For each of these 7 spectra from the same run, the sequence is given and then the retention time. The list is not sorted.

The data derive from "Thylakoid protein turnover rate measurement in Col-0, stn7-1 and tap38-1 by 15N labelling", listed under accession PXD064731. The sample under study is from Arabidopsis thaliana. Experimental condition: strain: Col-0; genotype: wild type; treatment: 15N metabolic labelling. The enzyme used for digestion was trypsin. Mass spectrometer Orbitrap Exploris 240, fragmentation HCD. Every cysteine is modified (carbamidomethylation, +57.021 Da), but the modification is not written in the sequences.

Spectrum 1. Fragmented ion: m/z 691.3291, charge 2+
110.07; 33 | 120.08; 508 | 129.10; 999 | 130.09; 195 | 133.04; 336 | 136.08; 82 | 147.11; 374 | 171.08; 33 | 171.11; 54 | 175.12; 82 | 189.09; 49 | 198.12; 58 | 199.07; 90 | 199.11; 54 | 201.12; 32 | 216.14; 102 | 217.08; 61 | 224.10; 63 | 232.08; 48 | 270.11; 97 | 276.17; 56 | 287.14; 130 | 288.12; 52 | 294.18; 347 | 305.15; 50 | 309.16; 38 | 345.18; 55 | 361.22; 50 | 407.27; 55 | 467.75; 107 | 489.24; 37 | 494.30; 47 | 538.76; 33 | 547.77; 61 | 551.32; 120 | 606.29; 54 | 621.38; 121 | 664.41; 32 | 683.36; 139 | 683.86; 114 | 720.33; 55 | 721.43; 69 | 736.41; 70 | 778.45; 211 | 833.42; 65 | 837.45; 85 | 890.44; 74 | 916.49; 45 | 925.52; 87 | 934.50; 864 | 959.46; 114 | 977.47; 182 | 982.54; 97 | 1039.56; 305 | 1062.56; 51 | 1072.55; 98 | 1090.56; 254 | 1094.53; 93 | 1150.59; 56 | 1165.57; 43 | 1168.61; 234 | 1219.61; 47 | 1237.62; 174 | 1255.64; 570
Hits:
#1 ESACPTDFLSVR - 0.99
Assignments: 120.08 Imm-F, 133.04 Imm-C(cam), 175.12 y1, 189.09 a2, 199.07 b2-H2O, 217.08 b2, 270.11 b3-H2O, 288.12 b3, 361.22 y3, 467.75 y8++, 538.76 y9-H2O++, 547.77 y9++, 621.38 y5, 736.41 y6, 837.45 y7, 916.49 y8-H2O, 934.50 y8, 1094.53 y9, 1165.57 y10
Retention time: 44.4 min

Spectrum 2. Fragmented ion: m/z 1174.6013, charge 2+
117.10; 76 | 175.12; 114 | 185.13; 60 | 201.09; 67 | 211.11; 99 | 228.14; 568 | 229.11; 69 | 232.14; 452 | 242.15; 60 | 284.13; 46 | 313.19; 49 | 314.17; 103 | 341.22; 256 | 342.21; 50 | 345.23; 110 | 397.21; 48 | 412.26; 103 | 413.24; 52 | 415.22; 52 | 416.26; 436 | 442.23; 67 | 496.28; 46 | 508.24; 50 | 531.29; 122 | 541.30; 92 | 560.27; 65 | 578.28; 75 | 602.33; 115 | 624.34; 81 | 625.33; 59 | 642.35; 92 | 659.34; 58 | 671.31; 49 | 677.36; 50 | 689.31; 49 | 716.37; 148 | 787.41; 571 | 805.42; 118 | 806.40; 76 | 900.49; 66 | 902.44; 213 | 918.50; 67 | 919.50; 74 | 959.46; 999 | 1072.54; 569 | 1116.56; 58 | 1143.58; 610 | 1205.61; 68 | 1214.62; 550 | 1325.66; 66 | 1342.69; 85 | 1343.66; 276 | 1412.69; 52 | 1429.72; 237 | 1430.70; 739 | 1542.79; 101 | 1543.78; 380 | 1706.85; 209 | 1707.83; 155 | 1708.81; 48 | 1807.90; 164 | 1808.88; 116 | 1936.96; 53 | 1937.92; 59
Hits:
#1 VQLAETYLSQ[+0.9840]AALGDANADAIGR - 0.99
Assignments: 175.12 y1, 185.13 internal LA, 201.09 internal AE, 211.11 b2-NH3, 228.14 b2, 232.14 y2, 242.15 internal QL, 313.19 internal QLA, 314.17 internal LAE, 341.22 b3, 345.23 y3, 412.26 b4, 415.22 internal LAET, 416.26 y4, 442.23 internal QLAE, 531.29 y5, 541.30 b5, 602.33 y6, 624.34 b6-H2O, 625.33 b6-NH3, 642.35 b6, 716.37 y7, 787.41 y8, 805.42 b7, 900.49 b8-H2O, 902.44 y9, 918.50 b8, 919.50 b8 iso1, 959.46 y10, 1072.54 y11, 1116.56 b10-H2O, 1143.58 y12, 1205.61 b11, 1214.62 y13, 1325.66 y14-H2O, 1343.66 y14, 1412.69 y15-H2O, 1429.72 b14-NH3, 1430.70 y15, 1543.78 y16, 1706.85 y17, 1807.90 y18
Retention time: 63.8 min

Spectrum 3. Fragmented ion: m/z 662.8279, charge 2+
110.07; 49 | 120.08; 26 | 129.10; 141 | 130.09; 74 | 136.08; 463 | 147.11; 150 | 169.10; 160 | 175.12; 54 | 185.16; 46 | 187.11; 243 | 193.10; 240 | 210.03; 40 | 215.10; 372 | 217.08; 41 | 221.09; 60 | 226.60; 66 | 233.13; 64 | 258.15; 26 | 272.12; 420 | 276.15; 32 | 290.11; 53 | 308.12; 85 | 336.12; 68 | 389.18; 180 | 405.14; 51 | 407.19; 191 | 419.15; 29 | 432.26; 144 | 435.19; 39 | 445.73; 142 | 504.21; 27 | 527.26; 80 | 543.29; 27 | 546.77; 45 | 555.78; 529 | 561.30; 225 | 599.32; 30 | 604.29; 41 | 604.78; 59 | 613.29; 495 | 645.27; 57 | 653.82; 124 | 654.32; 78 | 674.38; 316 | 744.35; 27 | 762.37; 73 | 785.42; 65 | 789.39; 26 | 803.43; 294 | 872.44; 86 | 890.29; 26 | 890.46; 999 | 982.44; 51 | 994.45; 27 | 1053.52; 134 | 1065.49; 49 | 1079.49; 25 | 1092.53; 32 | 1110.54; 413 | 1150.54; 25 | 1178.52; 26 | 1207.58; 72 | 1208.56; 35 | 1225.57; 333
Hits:
#1 VN[+0.9840]GYSEIEREK - 0.99
Assignments: 129.10 y1-H2O, 130.09 y1-NH3, 136.08 Imm-Y, 147.11 y1, 187.11 a2, 193.10 internal GY-CO, 215.10 b2, 217.08 internal SE, 221.09 internal GY, 258.15 y2-H2O, 272.12 b3, 276.15 y2, 290.11 internal GYS-H2O, 308.12 internal GYS, 336.12 internal N[+0.9840]GY, 407.19 a4, 432.26 y3, 435.19 b4, 445.73 y7++, 504.21 b5-H2O, 527.26 y8++, 543.29 y4-H2O, 546.77 y9-H2O++, 555.78 y9++, 561.30 y4, 604.29 y10-H2O++, 604.78 y10-H2O++ iso1, 613.29 y10++, 653.82 parent-H2O++, 654.32 parent-NH3++, 674.38 y5, 785.42 y6-H2O, 803.43 y6, 872.44 y7-H2O, 890.46 y7, 1053.52 y8, 1092.53 y9-H2O, 1110.54 y9, 1150.54 a10, 1178.52 b10, 1225.57 y10
Retention time: 20.0 min

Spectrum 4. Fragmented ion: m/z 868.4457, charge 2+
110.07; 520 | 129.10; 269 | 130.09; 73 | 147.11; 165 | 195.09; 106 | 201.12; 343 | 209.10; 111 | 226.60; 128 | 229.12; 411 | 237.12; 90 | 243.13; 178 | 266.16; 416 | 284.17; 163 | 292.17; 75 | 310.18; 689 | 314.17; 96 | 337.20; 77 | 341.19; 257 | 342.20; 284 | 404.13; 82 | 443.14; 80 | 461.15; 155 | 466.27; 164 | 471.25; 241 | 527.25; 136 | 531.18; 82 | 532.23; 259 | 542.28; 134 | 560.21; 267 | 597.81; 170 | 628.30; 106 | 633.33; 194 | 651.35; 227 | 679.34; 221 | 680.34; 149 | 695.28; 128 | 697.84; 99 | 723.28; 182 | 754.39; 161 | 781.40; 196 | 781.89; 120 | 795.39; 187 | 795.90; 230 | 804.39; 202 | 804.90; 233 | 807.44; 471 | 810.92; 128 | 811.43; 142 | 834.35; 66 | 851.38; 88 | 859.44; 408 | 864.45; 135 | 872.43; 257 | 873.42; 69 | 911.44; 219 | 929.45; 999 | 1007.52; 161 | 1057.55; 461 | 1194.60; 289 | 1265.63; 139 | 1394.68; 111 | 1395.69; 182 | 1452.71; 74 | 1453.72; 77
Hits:
#1 DILEAHKGPFTGQ[+0.9840]GHK - 0.95
Assignments: 110.07 Imm-H, 129.10 y1-H2O, 130.09 y1-NH3, 147.11 y1, 195.09 internal GH, 201.12 a2, 209.10 internal AH, 229.12 b2, 243.13 internal LE, 266.16 y2-H2O, 284.17 y2, 314.17 internal LEA, 337.20 internal AHK, 341.19 y3, 342.20 b3, 471.25 b4, 527.25 y5, 542.28 b5, 597.81 y11++, 628.30 y6, 633.33 y12++, 651.35 a6, 679.34 b6, 697.84 y13++, 754.39 y14++, 795.39 b15++, 795.90 b15++ iso1, 807.44 b7, 810.92 y15++, 859.44 parent-H2O++, 864.45 b8, 872.43 y8, 911.44 y9-H2O, 929.45 y9, 1057.55 y10, 1194.60 y11, 1265.63 y12, 1394.68 y13, 1395.69 b13, 1452.71 b14, 1453.72 b14 iso1
Retention time: 20.9 min

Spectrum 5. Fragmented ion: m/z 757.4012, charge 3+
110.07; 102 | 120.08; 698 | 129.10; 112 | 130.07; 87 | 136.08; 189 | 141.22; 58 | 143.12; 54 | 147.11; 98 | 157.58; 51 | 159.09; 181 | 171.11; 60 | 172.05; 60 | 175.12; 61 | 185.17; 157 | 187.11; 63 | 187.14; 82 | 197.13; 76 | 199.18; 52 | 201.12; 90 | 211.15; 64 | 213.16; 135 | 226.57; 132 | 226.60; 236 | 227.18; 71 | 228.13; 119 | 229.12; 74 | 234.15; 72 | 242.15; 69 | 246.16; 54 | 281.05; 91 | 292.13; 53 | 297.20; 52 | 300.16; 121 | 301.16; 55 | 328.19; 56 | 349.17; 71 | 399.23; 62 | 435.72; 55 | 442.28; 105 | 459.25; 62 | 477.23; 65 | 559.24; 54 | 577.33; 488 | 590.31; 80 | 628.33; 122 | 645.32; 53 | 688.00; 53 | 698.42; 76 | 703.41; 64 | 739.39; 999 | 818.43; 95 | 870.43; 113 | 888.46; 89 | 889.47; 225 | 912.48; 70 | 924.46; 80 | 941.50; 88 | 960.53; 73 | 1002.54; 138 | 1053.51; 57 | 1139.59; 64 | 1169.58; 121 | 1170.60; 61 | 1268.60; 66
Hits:
#1 VLDSNVNQALDVLADILQN[+0.9840]SK - 0.95
#2 VLDSNVNQALDVLADILQ[+0.9840]NSK - 0.05
Assignments under the best match: 129.10 y1-H2O, 147.11 y1, 185.17 a2, 213.16 b2, 234.15 y2, 300.16 internal ALD, 328.19 b3, 349.17 y3, 399.23 internal ALDV, 477.23 y4, 590.31 y5, 628.33 b6, 703.41 y6, 818.43 y7, 870.43 b8, 889.47 y8, 1002.54 y9, 1169.58 b11
Retention time: 96.8 min

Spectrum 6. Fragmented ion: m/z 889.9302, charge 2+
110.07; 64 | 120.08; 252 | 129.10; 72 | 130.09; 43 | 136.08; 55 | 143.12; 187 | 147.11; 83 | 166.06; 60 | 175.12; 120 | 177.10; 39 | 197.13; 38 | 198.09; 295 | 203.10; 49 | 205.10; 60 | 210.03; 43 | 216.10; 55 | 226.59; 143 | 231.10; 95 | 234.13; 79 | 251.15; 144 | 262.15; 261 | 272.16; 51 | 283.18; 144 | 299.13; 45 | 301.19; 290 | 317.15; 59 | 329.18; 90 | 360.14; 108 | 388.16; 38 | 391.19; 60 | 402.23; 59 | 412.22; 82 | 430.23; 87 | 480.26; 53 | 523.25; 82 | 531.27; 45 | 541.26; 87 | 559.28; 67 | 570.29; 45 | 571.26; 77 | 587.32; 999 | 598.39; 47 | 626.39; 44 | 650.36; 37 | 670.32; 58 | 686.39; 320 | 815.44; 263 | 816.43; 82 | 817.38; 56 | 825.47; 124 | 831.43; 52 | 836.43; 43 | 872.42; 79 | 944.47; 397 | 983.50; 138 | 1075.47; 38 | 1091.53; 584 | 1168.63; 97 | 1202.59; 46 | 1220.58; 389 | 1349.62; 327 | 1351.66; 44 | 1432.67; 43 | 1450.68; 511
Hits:
#1 GTGITEEFEEVPVQ[+0.9840]SR - 0.99
Assignments: 120.08 Imm-F, 175.12 y1, 197.13 internal VP, 198.09 b3-H2O, 203.10 internal TE-CO, 216.10 b3, 231.10 internal TE, 262.15 y2, 272.16 internal TGI, 301.19 a4, 329.18 b4, 360.14 internal TEE, 391.19 y3, 402.23 a5, 412.22 b5-H2O, 430.23 b5, 541.26 b6-H2O, 559.28 b6, 570.29 y5-NH3, 587.32 y5, 670.32 b7-H2O, 686.39 y6, 815.44 y7, 817.38 b8-H2O, 944.47 y8, 1075.47 b10-H2O, 1091.53 y9, 1202.59 y10-H2O, 1220.58 y10, 1349.62 y11, 1432.67 y12-H2O, 1450.68 y12
Retention time: 46.9 min

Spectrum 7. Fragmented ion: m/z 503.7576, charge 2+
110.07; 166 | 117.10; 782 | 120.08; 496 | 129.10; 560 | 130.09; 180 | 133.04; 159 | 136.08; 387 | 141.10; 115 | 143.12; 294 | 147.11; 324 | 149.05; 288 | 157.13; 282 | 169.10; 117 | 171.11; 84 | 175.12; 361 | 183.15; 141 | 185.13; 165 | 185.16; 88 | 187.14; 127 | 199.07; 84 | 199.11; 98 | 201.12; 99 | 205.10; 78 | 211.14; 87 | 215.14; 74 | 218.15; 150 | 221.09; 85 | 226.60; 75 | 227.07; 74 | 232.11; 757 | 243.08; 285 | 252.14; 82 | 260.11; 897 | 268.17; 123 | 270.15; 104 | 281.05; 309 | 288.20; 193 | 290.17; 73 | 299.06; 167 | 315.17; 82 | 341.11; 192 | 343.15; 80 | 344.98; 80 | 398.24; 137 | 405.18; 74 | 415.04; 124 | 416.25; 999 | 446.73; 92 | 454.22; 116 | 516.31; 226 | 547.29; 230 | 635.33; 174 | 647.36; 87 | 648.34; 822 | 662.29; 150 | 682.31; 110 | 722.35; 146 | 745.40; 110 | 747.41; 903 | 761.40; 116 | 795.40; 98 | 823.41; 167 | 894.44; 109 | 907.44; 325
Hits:
#1 VCVTMPTAK - 0.99
Assignments: 129.10 y1-H2O, 130.09 y1-NH3, 133.04 Imm-C(cam), 147.11 y1, 171.11 internal PT-CO, 199.11 internal PT, 201.12 y2-NH3, 218.15 y2, 232.11 a2, 252.14 internal PTA-H2O, 260.11 b2, 270.15 internal PTA, 398.24 y4-H2O, 416.25 y4, 454.22 y8++, 547.29 y5, 648.34 y6, 747.41 y7, 907.44 y8
Retention time: 24.8 min